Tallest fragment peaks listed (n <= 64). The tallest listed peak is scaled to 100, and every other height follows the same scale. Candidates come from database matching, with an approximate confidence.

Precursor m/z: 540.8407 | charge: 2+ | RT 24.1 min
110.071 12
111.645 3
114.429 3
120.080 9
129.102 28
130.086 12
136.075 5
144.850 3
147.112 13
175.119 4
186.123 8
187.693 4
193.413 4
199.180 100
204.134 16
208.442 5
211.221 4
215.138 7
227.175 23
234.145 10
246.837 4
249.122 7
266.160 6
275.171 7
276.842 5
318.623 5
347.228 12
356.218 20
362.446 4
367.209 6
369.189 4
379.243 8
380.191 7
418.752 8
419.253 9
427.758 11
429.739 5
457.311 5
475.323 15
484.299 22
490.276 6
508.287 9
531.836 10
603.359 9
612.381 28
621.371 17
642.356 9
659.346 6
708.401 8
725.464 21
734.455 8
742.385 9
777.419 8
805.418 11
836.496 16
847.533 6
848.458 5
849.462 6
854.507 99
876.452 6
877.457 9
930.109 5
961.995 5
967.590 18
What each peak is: 147.112 y1 | 234.145 y2 | 347.228 y3 | 475.323 y4 | 612.381 y5 | 725.464 y6 | 854.507 y7 | 427.758 y7^2 | 967.590 y8 | 484.299 y8^2 | 227.175 b2 | 356.218 b3 | 734.455 b6 | 847.533 b7 | 129.102 y1-18 | 130.086 y1-17 | 457.311 y4-18 | 836.496 y7-18 | 418.752 y7-18^2 | 199.180 a2 | 531.836 p-18^2 | 266.160 int HK | 379.243 int LHK | 380.191 int ELH | 508.287 int ELHK | 110.071 Imm-H | 419.253 y7-18^2 isotope
Peptide: IIELHKLSK
Posterior probability: 99%
Chemical formula: C50H89N13O13
Calculated mass: 1079.6703 Da
Share of listed intensity explained: 69%
Backbone bonds with an ion: 8 of 8
Species: Flavobacterium johnsoniae
Likely also present: SGDRILYAGK [z=2] - 204.134 y2 | 275.171 y3 | 642.356 b6 | 805.418 b7 | 876.452 b8

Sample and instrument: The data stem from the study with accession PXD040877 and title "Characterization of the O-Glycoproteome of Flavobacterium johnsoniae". The biological source of the sample is Flavobacterium johnsoniae UW101. Proteins were cut into peptides with trypsin. Spectra from Orbitrap Fusion Lumos.